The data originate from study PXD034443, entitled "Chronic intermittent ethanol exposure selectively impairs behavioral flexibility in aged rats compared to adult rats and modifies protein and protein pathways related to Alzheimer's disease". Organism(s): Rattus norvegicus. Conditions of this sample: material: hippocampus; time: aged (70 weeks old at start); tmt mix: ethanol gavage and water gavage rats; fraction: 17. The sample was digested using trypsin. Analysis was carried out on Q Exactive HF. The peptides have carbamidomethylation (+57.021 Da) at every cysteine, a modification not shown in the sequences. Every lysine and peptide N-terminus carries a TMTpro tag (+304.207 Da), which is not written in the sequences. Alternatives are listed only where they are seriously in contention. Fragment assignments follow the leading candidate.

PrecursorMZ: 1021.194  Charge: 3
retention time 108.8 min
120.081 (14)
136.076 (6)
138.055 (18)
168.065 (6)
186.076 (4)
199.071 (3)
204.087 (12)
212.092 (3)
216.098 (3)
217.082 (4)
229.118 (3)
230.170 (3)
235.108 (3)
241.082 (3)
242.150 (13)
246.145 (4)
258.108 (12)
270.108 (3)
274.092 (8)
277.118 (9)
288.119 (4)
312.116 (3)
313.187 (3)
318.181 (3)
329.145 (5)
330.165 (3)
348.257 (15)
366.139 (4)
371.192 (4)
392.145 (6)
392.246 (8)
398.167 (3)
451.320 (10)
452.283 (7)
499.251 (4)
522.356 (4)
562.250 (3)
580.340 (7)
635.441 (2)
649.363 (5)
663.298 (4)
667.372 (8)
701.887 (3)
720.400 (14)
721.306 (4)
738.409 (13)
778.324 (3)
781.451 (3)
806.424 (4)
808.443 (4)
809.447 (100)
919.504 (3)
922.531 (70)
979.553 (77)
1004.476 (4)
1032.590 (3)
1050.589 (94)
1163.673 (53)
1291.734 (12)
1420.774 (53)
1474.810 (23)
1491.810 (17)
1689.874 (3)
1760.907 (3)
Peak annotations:
* 246.145 = y2 +NL
* 452.283 = b1 +F
* 580.340 = b2 +Q
* 667.372 = b3 +S
* 738.409 = b4 +A
* 809.447 = b5 +A
* 922.531 = b6 +I
* 979.553 = b7 +G
* 1050.589 = b8 +A
* 1163.673 = b9 +L
* 1291.734 = b10 +Q
* 1420.774 = b11 +E
* 1491.810 = b12 +A
* 229.118 = y2-NH3
* 330.165 = y3-NH3
* 721.306 = y6-NH3
* 649.363 = b3-H2O
* 720.400 = b4-H2O
* 1689.874 = b14-H2O
* 1760.907 = b15-H2O
* 781.451 = a5
* 199.071 = internal SE-H2O
* 216.098 = internal QS
* 217.082 = internal SE
* 235.108 = internal AY
* 242.150 = internal LQ
* 258.108 = internal QE
* 270.108 = internal EAS-H2O
* 277.118 = internal FE
* 288.119 = internal EAS
* 313.187 = internal ALQ
* 318.181 = internal GLF
* 329.145 = internal QEA
* 371.192 = internal LQE
* 392.145 = internal FED
* 120.081 = immonium F
* 136.076 = immonium Y
Candidate: FQSAAIGALQEASEAYLVGLFEDTNL
P(correct): 99%
Mods: only the fixed ones; Elemental formula: C132[13C]7H214N30[15N]2O45; Theoretical neutral mass: 3060.5616 Da; Explained intensity: 80%; Bond coverage: 13 of 25; Neutral mass: 3060.560 Da